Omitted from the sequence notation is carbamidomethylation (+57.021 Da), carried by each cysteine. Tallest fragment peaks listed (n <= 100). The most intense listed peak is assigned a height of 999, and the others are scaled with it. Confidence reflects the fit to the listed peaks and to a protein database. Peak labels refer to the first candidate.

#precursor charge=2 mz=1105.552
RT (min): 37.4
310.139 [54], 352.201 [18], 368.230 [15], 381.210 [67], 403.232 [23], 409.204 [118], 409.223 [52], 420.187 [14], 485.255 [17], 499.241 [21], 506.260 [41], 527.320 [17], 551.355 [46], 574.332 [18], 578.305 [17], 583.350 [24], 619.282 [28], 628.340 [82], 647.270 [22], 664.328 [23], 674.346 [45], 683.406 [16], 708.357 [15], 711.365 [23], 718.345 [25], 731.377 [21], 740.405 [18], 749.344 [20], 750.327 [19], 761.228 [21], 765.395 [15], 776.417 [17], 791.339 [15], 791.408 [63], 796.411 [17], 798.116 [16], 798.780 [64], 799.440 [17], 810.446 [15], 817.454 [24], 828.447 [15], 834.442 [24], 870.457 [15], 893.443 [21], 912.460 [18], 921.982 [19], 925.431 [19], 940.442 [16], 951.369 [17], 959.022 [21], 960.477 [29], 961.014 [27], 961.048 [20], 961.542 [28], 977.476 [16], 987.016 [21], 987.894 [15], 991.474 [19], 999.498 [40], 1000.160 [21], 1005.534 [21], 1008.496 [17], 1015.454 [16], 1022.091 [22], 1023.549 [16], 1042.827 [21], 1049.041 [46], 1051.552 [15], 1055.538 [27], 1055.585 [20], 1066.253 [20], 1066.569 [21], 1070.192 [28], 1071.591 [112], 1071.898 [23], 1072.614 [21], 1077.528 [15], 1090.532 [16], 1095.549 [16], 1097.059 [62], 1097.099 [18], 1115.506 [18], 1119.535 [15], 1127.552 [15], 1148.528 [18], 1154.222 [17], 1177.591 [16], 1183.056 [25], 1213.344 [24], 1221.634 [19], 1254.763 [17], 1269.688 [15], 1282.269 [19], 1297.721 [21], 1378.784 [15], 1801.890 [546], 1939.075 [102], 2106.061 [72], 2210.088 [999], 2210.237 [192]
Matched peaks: 749.344 y7 | 718.345 y13^2 | 1801.890 y17 | 999.498 y19^2 +PV | 310.139 b3 +DPP | 409.204 b4 +V | 506.260 b5 +P | 674.346 b7 +PA | 991.474 b10 +TTD | 381.210 a4 | 2210.088 prec
Call: DPPVPPATTDPFLLAESDEAK (confidence 90%)
Bonds covered: 8 of 20; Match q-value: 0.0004; Source protein: Leucine zipper putative tumor suppressor 2 (Lzts2, Q91YU6); Species: Mus musculus; Order not fixed by the main ion series: D1-P2, P6-A7, T9-D10, P11-L14, A15-K21

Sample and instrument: Organism(s): Mus musculus. Cell lysis, YBX1 immunoprecipitation, SDS-PAGE, in-gel reduction (DTT), alkylation (iodoacetamide) and trypsin digestion, peptide extraction with acetonitrile/formic acid; LC-MS/MS on Q Exactive HF. Recorded for this sample: material: bone marrow myeloma cells; treatment: immunoprecipitation with anti-YBX1 antibody; extract: YBX1 immunoprecipitate, in-gel trypsin digest. For digestion, trypsin was used. Instrument = Q Exactive HF; fragmentation = CID.